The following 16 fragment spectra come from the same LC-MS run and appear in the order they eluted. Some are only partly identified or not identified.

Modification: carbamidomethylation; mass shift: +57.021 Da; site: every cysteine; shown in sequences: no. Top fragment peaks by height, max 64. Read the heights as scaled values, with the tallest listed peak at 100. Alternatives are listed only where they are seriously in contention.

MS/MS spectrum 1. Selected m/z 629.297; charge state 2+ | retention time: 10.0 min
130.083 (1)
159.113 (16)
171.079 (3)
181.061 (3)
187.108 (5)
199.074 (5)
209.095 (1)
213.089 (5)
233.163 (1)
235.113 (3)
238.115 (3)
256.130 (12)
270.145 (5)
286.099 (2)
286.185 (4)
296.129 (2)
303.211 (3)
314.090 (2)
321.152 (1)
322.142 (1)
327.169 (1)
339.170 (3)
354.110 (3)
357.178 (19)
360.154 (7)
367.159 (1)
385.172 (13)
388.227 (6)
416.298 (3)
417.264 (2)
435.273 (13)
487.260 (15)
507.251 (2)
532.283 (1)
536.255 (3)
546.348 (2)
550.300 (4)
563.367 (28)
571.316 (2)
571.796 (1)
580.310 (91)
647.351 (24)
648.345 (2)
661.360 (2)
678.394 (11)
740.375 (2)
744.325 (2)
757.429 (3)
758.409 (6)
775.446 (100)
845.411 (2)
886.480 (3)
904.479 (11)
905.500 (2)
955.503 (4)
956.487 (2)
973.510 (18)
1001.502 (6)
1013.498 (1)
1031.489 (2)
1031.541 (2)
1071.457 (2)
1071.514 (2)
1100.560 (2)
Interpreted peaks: y2 (303.211), y3 (416.298), y4 (563.367), y5 (678.394), y6 (775.446), y6(2+) (388.227), b2 (187.108), b3 (354.110), y2-NH3 (286.185), y7-H2O (886.480), y8-H3PO4 (973.510), y8-H3PO4(2+) (487.260), b3-H3PO4 (256.130), b4-H3PO4 (385.172), b7-H3PO4 (744.325), b9-H3PO4 (1013.498), b9-H3PO4(2+) (507.251), a2 (159.113), precursor-H3PO4(2+) (580.310), int(PD) (213.089), int(PDF) (360.154), int(FIR) (417.264)
Proposed sequence: SVS[Phospho]EPDFIRK [secure]

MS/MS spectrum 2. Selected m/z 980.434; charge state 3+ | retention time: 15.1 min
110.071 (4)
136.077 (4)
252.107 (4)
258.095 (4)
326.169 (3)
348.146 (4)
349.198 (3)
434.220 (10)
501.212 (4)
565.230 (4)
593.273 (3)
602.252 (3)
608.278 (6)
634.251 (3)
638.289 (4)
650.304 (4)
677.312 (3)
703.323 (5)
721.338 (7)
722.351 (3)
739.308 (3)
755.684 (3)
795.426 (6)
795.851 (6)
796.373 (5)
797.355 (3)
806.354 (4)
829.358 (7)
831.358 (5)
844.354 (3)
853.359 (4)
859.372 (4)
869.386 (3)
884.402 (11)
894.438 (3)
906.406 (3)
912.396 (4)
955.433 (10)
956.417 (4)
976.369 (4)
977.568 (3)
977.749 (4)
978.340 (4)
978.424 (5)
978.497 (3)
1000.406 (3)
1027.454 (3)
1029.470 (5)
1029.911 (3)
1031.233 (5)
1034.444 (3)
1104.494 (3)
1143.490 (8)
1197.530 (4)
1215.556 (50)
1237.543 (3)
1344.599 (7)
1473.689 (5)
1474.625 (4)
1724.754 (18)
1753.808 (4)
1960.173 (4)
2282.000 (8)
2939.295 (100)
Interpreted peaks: y5 (593.273), y6 (721.338), y7 (884.402), y8 (955.433), y10 (1215.556), y10(2+) (608.278), y11 (1344.599), b5 (565.230), b11 (1237.543), b15 (1724.754), y6-H2O (703.323), y10-H2O (1197.530), b6-H2O (634.251), b8-H3PO4 (795.426), precursor (2939.295), imm Y (136.077)
Proposed sequence: S[Phospho]KTPASLQSQETQEEPYAYQDETTK [uncertain]; else SKT[Phospho]PASLQSQETQEEPYAYQDETTK [uncertain]

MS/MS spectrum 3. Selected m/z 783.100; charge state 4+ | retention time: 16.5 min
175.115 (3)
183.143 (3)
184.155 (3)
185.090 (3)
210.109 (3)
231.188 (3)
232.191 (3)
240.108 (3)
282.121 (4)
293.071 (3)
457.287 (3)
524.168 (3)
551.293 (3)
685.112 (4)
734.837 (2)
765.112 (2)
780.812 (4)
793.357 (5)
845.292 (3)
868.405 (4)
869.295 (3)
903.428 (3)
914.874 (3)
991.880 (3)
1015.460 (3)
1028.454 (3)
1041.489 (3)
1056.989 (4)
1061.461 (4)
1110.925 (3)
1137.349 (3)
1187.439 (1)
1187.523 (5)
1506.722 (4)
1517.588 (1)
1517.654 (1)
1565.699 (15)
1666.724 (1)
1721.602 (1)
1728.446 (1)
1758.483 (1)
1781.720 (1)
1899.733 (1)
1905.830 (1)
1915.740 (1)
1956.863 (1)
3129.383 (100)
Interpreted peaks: none
Proposed sequence: no reliable match

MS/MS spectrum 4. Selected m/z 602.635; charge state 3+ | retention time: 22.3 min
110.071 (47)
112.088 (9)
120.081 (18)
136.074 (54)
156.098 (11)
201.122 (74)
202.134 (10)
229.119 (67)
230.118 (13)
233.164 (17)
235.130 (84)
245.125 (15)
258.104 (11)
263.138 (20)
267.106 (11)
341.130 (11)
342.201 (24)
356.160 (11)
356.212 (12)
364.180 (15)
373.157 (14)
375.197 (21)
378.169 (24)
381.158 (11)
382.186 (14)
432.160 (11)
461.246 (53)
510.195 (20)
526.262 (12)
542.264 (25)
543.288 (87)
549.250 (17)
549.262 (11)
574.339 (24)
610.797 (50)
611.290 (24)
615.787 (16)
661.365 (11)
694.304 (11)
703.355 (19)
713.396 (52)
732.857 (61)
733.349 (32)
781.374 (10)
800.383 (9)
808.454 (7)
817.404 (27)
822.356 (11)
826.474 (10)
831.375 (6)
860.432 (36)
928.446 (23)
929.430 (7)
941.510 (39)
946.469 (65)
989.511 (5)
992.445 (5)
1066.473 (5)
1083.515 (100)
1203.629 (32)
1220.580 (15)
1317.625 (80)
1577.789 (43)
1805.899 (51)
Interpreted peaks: y4 (461.246), y5 (574.339), y7 (817.404), y8 (946.469), y9 (1083.515), y9(2+) (542.264), y10 (1220.580), y10(2+) (610.797), y11 (1317.625), y12(2+) (732.857), y13 (1577.789), b2 (229.119), b3 (342.201), b7 (860.432), y2-NH3 (245.125), y7-NH3 (800.383), y8-H2O (928.446), y8-NH3 (929.430), y9-NH3 (1066.473), a2 (201.122), precursor (1805.899), int(FPH) (382.186), int(HENE) (510.195), imm H (110.071), imm R-NH3 (112.088), imm F (120.081)
Proposed sequence: DLIFPHHENELAQSR [uncertain]; else DLIFPHHENEIAQSR [uncertain]
Probably mixed in: YVDIGIPANNK [z=2] - b2 (263.138), b3 (378.169), y5 (543.288), y7 (713.396), y9 (941.510)

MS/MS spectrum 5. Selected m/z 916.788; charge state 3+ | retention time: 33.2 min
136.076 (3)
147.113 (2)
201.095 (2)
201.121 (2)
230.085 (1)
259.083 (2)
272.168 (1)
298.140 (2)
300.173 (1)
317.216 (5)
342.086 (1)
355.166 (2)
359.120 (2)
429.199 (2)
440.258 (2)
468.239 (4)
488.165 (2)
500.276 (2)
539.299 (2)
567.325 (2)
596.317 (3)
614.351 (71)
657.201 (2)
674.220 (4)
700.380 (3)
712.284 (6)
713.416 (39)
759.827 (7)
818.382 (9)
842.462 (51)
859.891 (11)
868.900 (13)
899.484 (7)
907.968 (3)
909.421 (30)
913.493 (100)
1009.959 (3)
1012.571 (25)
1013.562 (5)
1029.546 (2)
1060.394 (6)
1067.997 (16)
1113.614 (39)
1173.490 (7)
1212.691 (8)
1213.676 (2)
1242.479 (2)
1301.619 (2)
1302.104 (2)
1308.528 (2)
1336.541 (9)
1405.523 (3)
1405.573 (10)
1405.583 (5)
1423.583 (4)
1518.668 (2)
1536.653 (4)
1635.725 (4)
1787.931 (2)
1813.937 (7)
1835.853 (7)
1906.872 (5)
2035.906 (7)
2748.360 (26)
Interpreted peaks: y1 (147.113), y3 (317.216), y6 (614.351), y7 (713.416), y8 (842.462), y9 (913.493), y10 (1012.571), y11 (1113.614), y12 (1212.691), b3 (359.120), b4 (488.165), b6 (674.220), b9 (1060.394), b10 (1173.490), b11 (1336.541), b12 (1423.583), b12(2+) (712.284), b13 (1536.653), b14 (1635.725), b14(2+) (818.382), b15(2+) (868.900), b16 (1835.853), b17 (1906.872), b18 (2035.906), b19(2+) (1067.997), b24(2+) (1301.619), y5-NH3 (500.276), y19-NH3(2+) (1029.546), b3-NH3 (342.086), b6-NH3 (657.201), b12-H2O (1405.573), b13-H2O (1518.668), b13-H2O(2+) (759.827), b15-H2O(2+) (859.891), b16-H2O(2+) (909.421), b18-NH3(2+) (1009.959), int(SL) (201.121), int(PAE) (298.140), imm Y (136.076)
Proposed sequence: NDEEDAKEELYSLVTVAEVPAEGLK [secure]

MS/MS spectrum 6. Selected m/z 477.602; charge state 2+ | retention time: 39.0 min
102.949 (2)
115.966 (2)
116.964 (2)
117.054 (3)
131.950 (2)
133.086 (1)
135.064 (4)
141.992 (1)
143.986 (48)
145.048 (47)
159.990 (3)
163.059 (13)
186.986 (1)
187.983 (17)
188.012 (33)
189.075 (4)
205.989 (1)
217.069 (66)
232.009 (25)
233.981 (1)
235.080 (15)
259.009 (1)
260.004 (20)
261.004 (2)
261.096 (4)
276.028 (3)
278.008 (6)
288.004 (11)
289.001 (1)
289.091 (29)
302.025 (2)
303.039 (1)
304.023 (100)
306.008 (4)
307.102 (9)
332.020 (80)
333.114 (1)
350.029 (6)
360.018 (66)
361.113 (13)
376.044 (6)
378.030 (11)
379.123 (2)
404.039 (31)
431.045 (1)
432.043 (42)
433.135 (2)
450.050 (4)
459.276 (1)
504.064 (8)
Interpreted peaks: none
Proposed sequence: none found

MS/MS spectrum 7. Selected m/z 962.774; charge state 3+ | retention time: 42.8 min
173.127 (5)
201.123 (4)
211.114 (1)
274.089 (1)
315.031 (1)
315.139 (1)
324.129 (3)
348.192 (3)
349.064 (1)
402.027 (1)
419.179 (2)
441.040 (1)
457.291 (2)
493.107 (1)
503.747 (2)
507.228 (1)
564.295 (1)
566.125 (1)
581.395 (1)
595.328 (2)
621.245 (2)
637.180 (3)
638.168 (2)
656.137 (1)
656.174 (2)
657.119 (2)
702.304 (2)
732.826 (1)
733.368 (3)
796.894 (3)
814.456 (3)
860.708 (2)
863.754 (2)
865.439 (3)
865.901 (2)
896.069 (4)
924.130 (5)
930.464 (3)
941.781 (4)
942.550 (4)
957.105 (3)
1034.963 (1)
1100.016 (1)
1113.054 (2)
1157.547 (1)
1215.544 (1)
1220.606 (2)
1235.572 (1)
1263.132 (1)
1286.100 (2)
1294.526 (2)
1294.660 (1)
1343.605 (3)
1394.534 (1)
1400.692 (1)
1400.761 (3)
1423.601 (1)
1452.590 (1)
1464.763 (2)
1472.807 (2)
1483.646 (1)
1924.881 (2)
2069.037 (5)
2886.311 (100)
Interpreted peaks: y9 (942.550), y11 (1220.606), y15(2+) (796.894), y19 (2069.037), y24(2+) (1343.605), y24(3+) (896.069), b2 (201.123), b3 (348.192), b11 (1294.526), y21-H3PO4(2+) (1113.054), b24-H3PO4(2+) (1286.100), a2 (173.127), precursor-NH3(3+) (957.105), precursor (2886.311)
Proposed sequence: TVFSESS[Phospho]PELHGAPM[Oxidation]YDSERIPAAAK [uncertain]; else TVFSES[Phospho]SPELHGAPM[Oxidation]YDSERIPAAAK [outside chance]; else TVFS[Phospho]ESSPELHGAPM[Oxidation]YDSERIPAAAK [outside chance]

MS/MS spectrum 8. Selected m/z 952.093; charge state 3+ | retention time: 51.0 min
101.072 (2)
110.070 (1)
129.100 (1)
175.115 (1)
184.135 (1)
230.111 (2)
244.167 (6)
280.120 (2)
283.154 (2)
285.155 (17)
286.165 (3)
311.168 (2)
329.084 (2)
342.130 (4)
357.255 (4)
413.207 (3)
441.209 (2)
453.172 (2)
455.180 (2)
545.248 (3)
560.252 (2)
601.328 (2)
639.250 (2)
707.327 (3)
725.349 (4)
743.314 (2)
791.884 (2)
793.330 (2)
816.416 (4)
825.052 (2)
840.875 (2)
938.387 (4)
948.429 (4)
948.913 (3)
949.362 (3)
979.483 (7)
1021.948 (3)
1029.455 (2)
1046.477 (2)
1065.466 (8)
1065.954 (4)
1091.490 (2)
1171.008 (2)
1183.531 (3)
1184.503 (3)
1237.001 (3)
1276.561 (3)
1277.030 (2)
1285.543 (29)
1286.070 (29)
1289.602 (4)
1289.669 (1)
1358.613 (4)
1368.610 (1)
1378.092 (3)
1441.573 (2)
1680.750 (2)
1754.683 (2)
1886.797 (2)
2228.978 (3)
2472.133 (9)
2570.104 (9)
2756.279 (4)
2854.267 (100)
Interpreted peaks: y2 (244.167), y3 (357.255), y5 (601.328), y7 (816.416), y8 (979.483), y14 (1680.750), y14(2+) (840.875), y17(2+) (948.429), y18(2+) (1021.948), y19(2+) (1065.466), y20 (2228.978), y23 (2570.104), y23(2+) (1285.543), y25(2+) (1378.092), b3 (285.155), b7 (725.349), b10 (1046.477), b18(2+) (938.387), y14-H3PO4(2+) (791.884), y21-NH3(2+) (1171.008), y23-H3PO4 (2472.133), y23-H2O(2+) (1276.561), y23-NH3(2+) (1277.030), b7-H2O (707.327), b10-NH3 (1029.455), precursor (2854.267), int(PDE) (342.130), imm Q (101.072), imm H (110.070)
Proposed sequence: VGQPDEVSFSGASHS[Phospho]PNVYSQEDLPK [favoured]; else VGQPDEVSFSGAS[Phospho]HSPNVYSQEDLPK [outside chance]

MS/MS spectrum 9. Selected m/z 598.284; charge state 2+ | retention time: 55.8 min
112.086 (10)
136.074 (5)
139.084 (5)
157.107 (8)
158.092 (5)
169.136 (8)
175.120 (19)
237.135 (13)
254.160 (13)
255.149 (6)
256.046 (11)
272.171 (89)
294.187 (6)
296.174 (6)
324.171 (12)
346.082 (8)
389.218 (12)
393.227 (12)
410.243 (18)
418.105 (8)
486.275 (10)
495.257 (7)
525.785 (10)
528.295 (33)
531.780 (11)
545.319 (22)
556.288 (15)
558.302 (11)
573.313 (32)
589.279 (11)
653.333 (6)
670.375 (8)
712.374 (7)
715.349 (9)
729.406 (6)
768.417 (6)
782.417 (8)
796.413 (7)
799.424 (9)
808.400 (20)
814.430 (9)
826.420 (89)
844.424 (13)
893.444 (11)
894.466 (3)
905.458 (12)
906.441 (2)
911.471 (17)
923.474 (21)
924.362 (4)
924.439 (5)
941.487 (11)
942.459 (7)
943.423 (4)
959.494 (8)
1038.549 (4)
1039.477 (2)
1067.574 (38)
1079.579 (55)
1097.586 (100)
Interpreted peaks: y1 (175.120), y2 (272.171), y9 (1039.477), b2 (254.160), b4 (410.243), b5 (573.313), b6 (670.375), y1-H2O (157.107), y1-NH3 (158.092), y2-NH3 (255.149), y8-H3PO4 (844.424), y9-H3PO4 (941.487), b2-NH3 (237.135), b4-NH3 (393.227), b5-NH3 (556.288), b6-NH3 (653.333), b8-H3PO4 (826.420), b9-H3PO4 (923.474), a5 (545.319), precursor-H2O(2+) (589.279), imm R-NH3 (112.086), imm Y (136.074)
Proposed sequence: RPVGYPSS[Phospho]PR [probable]

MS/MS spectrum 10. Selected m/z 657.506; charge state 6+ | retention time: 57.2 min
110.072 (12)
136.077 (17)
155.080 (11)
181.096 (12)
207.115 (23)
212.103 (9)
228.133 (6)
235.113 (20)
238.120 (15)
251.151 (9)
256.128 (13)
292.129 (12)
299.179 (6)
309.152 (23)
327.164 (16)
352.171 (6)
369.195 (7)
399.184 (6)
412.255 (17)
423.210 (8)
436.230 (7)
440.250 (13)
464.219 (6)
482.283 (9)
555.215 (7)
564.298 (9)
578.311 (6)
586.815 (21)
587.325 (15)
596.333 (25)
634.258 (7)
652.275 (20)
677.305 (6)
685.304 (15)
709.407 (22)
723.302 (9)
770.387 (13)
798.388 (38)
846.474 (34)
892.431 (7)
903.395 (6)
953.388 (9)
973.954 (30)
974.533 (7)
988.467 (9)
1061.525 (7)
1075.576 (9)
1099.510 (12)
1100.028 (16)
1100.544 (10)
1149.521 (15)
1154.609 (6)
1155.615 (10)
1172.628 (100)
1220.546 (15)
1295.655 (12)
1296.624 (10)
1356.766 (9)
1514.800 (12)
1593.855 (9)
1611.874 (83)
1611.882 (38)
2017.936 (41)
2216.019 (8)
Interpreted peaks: y3 (369.195), y4 (482.283), y5 (596.333), y6 (709.407), y7 (846.474), y8 (974.533), y9 (1075.576), y10 (1172.628), y10(2+) (586.815), y12 (1356.766), y14 (1514.800), y15 (1611.874), b3 (292.129), b7 (685.304), b8 (798.388), b13 (1295.655), b20(2+) (973.954), b21 (2017.936), b23 (2216.019), y3-NH3 (352.171), y10-H2O (1154.609), y10-NH3 (1155.615), y10-NH3(2+) (578.311), y15-H2O (1593.855), b23-H2O(2+) (1099.510), b23-NH3(2+) (1100.028), a2 (207.115), int(PG) (155.080), int(LN) (228.133), int(PGT-H2O) (238.120), int(HL) (251.151), int(PGT) (256.128), int(PTQ) (327.164), int(PVSD) (399.184), int(QGHL) (436.230), int(LPTQ) (440.250), imm H (110.072), imm Y (136.077)
Proposed sequence: AYGAQGHLPVSDVPHGSGTDAPTIPGTALPTQHLNLHGR [probable]

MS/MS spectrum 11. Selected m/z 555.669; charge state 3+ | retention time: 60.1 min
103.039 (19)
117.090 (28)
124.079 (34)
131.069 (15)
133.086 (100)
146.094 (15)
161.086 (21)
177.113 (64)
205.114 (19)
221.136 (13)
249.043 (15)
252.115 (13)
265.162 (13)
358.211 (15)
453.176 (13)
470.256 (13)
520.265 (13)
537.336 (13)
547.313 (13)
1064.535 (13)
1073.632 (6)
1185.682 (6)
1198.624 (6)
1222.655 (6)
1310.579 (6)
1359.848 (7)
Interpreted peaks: none
Proposed sequence: none found

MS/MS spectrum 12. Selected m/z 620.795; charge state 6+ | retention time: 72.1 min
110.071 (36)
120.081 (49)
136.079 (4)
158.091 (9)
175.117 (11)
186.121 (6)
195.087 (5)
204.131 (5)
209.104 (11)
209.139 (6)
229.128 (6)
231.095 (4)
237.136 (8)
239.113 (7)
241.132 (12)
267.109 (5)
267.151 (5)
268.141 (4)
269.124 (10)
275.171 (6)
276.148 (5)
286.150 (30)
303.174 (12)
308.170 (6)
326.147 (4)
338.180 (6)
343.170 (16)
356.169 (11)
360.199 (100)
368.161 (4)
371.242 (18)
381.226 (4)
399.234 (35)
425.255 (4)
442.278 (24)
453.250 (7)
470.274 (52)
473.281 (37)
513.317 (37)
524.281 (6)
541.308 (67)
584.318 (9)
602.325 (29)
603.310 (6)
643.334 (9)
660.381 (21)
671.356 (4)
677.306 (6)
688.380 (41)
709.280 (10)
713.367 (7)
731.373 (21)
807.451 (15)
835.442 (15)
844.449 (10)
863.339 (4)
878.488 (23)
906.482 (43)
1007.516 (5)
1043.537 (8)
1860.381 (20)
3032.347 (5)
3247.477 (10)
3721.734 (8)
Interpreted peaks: y1 (175.117), y3 (303.174), y4 (360.199), y5 (473.281), y6 (602.325), y7 (731.373), y8 (844.449), y9 (1007.516), b28 (3247.477), y1-NH3 (158.091), y2-NH3 (229.128), y3-NH3 (286.150), y4-NH3 (343.170), y6-H2O (584.318), y7-H2O (713.367), precursor(2+) (1860.381), int(AHV) (308.170), int(HVT) (338.180), int(FAH) (356.169), int(REI-H2O) (381.226), int(REI) (399.234), int(REIA) (470.274), imm H (110.071), imm F (120.081)
Proposed sequence: TTDDGKREIAAFFAHVTHETGHMCYIEEIGGAR [probable]

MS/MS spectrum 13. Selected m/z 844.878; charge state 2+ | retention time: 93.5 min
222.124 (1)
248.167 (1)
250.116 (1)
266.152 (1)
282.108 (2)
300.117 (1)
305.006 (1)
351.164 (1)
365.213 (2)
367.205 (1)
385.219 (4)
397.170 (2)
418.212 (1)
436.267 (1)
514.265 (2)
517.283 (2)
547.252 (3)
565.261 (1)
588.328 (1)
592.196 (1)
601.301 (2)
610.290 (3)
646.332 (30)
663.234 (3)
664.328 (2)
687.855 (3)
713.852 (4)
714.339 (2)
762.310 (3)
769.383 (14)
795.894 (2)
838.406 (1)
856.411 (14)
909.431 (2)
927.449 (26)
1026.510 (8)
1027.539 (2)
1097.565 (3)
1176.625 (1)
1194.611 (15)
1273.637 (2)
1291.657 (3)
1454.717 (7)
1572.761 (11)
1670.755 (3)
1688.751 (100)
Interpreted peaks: y3 (385.219), y4 (514.265), y5 (601.301), y7 (769.383), y8 (856.411), y9 (927.449), y10 (1026.510), y11 (1097.565), y12 (1194.611), y13 (1291.657), y13(2+) (646.332), b5 (592.196), b6 (663.234), b7 (762.310), y3-H2O (367.205), y8-H2O (838.406), y9-H2O (909.431), y13-H2O (1273.637), y14-H3PO4(2+) (687.855), b3-H3PO4 (300.117), b4-H3PO4 (397.170), b6-H3PO4 (565.261), b7-H3PO4 (664.328), precursor-H3PO4(2+) (795.894), precursor (1688.751)
Proposed sequence: [Acetyl]-SST[Phospho]PPAVASPASEHTK [probable]

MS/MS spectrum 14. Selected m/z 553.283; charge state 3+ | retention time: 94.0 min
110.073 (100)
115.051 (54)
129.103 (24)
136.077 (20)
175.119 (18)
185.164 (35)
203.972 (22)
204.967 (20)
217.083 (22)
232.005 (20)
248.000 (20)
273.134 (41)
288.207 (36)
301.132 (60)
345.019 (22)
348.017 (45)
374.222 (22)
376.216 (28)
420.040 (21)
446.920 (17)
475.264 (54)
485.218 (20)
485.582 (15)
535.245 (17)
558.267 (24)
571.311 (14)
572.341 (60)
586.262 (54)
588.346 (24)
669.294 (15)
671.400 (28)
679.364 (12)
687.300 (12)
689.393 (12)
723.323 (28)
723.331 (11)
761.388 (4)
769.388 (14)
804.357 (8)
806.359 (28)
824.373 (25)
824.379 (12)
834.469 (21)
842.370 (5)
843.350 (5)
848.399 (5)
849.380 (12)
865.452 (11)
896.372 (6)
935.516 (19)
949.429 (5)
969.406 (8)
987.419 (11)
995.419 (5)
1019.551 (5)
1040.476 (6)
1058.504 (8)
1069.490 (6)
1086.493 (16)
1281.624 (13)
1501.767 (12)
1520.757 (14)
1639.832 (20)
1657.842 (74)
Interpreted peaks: y3 (376.216), y5 (572.341), y6 (671.400), y7 (834.469), y8 (935.516), y12(2+) (679.364), y13 (1520.757), b2 (301.132), b5 (586.262), b6 (723.323), b7 (824.373), b8 (987.419), b9 (1086.493), y1-H2O (129.103), b7-H2O (806.359), b8-H2O (969.406), b8-H2O(2+) (485.218), a2 (273.134), a5 (558.267), a9 (1058.504), imm H (110.073), imm Y (136.077)
Proposed sequence: HYVGEHTYVPVTQK [secure]

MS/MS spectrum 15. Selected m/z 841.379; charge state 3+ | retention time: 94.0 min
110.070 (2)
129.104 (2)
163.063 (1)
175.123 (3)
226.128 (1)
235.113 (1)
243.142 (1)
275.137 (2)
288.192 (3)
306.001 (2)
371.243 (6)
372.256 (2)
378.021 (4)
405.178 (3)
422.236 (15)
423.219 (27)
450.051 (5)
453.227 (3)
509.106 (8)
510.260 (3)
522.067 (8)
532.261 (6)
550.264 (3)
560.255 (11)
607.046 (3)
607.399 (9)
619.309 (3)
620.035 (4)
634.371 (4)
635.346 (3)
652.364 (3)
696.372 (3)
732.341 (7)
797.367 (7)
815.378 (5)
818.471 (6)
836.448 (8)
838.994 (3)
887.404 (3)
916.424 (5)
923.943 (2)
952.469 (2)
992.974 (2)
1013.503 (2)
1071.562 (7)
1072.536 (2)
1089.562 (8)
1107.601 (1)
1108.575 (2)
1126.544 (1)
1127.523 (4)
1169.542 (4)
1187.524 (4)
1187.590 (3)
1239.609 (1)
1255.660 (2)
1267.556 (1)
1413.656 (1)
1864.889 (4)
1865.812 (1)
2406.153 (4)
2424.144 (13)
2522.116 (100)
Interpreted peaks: y3 (371.243), y6 (732.341), y8 (916.424), y18 (1865.812), b5 (560.255), b8 (815.378), y6-H3PO4 (634.371), y11-H3PO4 (1089.562), y19-H3PO4 (1864.889), b8-H2O (797.367), b13-H3PO4(2+) (619.309), a5 (532.261), precursor (2522.116), imm H (110.070)
Proposed sequence: [Acetyl]-AATHHPASPT[Phospho]GGKPSSPSPPS[Phospho]PVR [outside chance]; else [Acetyl]-AATHHPAS[Phospho]PTGGKPSSPSPPS[Phospho]PVR [outside chance]; else [Acetyl]-AATHHPASPTGGKPSS[Phospho]PSPPS[Phospho]PVR [outside chance]

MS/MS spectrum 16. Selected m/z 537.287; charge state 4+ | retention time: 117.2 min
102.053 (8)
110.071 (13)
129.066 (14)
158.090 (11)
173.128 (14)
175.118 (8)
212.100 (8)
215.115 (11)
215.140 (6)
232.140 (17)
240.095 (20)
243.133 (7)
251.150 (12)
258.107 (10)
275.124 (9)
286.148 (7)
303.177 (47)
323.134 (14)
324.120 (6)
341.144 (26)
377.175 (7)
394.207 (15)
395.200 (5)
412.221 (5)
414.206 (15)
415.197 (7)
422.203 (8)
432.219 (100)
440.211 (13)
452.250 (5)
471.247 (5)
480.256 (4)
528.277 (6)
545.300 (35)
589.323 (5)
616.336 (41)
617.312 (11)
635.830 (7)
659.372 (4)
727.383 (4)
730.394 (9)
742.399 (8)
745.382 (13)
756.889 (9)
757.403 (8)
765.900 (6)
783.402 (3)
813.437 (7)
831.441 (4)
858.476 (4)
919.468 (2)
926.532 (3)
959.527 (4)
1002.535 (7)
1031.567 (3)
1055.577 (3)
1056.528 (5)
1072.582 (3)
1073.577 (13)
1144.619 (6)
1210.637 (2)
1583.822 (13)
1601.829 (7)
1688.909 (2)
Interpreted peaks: y1 (175.118), y2 (232.140), y3 (303.177), y4 (432.219), y5 (545.300), y6 (616.336), y7 (745.382), y8 (858.476), y9 (959.527), y9(2+) (480.256), y10 (1072.582), y13(2+) (730.394), y16 (1688.909), b2 (258.107), b14(2+) (765.900), b15 (1601.829), y1-NH3 (158.090), y2-NH3 (215.115), y3-NH3 (286.148), y4-H2O (414.206), y4-NH3 (415.197), y5-NH3 (528.277), y7-H2O (727.383), y9-H2O(2+) (471.247), y10-NH3 (1055.577), b2-H2O (240.095), b3-H2O (341.144), b4-H2O (440.211), b8-NH3 (783.402), b9-H2O (919.468), b10-H2O (1056.528), b12-H2O(2+) (635.830), b14-H2O(2+) (756.889), b15-H2O (1583.822), a1 (102.053), int(AG) (129.066), int(TL) (215.140), int(LE) (243.133), int(LH) (251.150), int(HH) (275.124), imm H (110.071)
Proposed sequence: EQTVAGTLHHLTLEALEAGR [secure]

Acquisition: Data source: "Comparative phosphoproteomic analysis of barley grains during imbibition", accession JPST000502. The study asks how after-ripening, which reduces grain dormancy, changes phosphosignaling in barley embryos during water imbibition. Freshly harvested and after-ripened half-grains were imbibed for 0, 1, 3 and 10 h, and the phosphoproteomes of the dissected embryos were compared. The sample: organism: Hordeum vulgare; strain: Golden Promise; material: embryo; extract: phosphopeptide enrichment (HAMMOC, titania). The sample was digested using trypsin. The instrument was TripleTOF 5600.